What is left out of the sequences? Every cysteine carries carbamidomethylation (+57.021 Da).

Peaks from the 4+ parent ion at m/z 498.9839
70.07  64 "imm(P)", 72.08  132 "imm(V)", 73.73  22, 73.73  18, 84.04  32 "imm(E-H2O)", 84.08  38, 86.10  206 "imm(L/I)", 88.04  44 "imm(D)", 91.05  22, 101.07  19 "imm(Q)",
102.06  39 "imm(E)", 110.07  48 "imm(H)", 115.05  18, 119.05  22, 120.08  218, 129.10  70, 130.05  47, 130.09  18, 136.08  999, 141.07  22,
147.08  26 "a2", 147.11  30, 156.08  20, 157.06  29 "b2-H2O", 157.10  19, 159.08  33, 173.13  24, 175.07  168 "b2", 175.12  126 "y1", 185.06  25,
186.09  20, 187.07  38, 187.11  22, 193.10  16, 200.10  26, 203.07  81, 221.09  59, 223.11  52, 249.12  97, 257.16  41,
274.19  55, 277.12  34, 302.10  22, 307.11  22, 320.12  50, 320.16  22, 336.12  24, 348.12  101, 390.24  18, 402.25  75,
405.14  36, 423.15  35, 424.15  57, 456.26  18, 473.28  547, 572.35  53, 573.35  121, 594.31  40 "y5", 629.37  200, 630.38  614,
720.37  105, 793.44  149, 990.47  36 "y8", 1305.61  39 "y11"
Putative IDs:
- SSIGEDVSVEHMQPNAHR (fairly high, 90%)
Modifications: none | Chemical formula: C81H129N27O30S | Precursor mass error: -2.7 ppm | Explained intensity: 19% | Cleavages seen: 5 of 17 | Measured neutral mass: 1991.906 Da

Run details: The sample analysed here came from Nematostella vectensis. The proteins underwent trypsin digestion. Instrument of acquisition: Q Exactive. Fragment m/z values are singly charged equivalents where a charge could be assigned, and as recorded otherwise.